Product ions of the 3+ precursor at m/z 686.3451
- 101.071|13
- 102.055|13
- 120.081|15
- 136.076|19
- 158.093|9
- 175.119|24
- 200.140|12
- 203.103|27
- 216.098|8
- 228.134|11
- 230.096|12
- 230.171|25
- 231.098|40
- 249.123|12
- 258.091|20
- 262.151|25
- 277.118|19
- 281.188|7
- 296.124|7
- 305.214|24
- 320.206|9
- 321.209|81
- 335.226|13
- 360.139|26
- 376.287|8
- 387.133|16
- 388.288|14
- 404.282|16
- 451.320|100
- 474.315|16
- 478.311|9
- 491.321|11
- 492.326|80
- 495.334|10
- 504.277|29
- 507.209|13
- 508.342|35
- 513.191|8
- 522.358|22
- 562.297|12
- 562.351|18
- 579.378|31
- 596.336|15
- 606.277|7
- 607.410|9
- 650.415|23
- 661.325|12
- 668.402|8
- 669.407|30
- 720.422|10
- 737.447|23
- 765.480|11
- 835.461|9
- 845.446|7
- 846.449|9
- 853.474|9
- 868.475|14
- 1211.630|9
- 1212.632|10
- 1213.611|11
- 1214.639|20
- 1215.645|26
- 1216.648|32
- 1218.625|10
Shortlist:
#1 TEEFVINTPC[Carbamidomethyl]ESAQK[TMTpro] (confident)
Formula: C82[13C]7H142N20[15N]2O31S
Theoretical neutral mass: 2056.0108 Da
Intensity explained: 33%
Order not shown by the fragments: T1-E2, I6-E11
Annotated peaks: [(451.320, "y(1)"), (231.098, "b(2)"), (579.378, "y(2)"), (203.103, "a(2)"), (360.139, "b(3)"), (305.214, "whole tag"), (650.415, "y(3)"), (737.447, "y(4)"), (562.351, "y(2)-NH3"), (387.133, "int(PC[Carbamidomethyl]E)"), (120.081, "immonium F"), (102.055, "immonium E"), (507.209, "b(4)"), (101.071, "immonium Q"), (661.325, "y(9)-NH3++"), (720.422, "y(4)-NH3"), (606.277, "b(5)")]

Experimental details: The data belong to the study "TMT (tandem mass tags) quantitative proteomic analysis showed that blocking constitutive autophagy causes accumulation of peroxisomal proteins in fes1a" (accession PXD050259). Taxonomy: Arabidopsis thaliana. Experimental condition: material: seedlings; medium: MS solid medium. Cleavage enzyme: trypsin. The measurements used Q Exactive HF as the mass spectrometer and HCD for fragmentation.